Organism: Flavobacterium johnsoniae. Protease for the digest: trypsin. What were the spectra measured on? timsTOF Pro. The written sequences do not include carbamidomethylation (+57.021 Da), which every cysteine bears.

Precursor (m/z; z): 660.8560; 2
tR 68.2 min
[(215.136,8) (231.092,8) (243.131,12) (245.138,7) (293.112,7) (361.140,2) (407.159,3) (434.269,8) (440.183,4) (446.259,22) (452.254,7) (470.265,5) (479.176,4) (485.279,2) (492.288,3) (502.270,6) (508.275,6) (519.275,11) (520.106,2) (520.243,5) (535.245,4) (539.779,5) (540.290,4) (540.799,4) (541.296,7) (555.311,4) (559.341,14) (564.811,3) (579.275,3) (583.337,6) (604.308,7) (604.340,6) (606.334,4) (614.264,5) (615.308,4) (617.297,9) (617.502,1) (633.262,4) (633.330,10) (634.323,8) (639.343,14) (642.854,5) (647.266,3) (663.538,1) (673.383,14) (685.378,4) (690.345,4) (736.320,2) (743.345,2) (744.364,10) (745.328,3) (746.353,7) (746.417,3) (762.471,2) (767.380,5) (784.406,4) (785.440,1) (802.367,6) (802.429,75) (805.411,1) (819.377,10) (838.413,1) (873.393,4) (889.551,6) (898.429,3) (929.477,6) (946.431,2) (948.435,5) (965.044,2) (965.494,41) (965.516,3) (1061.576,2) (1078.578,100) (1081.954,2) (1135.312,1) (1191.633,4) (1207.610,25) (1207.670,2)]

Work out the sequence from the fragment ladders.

Converting the precursor at m/z 660.8560 (2+) to neutral mass gives 1319.697 Da.

y ions: C-terminus first, starting mass water plus a proton (19.018):
y 446.259: +427.241 = an unread stretch
y 559.341: +113.082 = L/I
y 673.383: +114.042 = N
y 802.429: +129.046 = E
y 965.494: +163.065 = Y
y 1078.578: +113.084 = L/I
y 1207.610: +129.032 = E
Remaining mass between the last y ion and MH+: 113.09 = L/I

b series (read from the N-terminus; start 1.007, a proton):
b2 243.131: +242.124 = possibly E + L/I, or K + N (order not shown)
b4 519.275: +276.144 = possibly L/I + Y (order not shown)

So far the sequence reads LELYENL[gap 427.241], with masses in place of the unread parts. Each L may be isoleucine.

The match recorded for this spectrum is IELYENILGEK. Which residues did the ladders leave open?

- LGEK: calculated 427.243, observed 427.241
Calculated mass 1319.697 Da; observed 1319.697 Da.

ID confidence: 0.99
Fragment ions:
- a2, 215.14
- b2, 243.13
- int(YE), 293.11
- y4, 446.26
- b4, 519.28
- y9^2, 539.78
- y5, 559.34
- y10^2, 604.31
- y6, 673.38
- b6-H2O, 744.36
- b6-NH3, 745.33
- y7-H2O, 784.41
- y7, 802.43
- y8, 965.49
- y9, 1078.58
- y10, 1207.61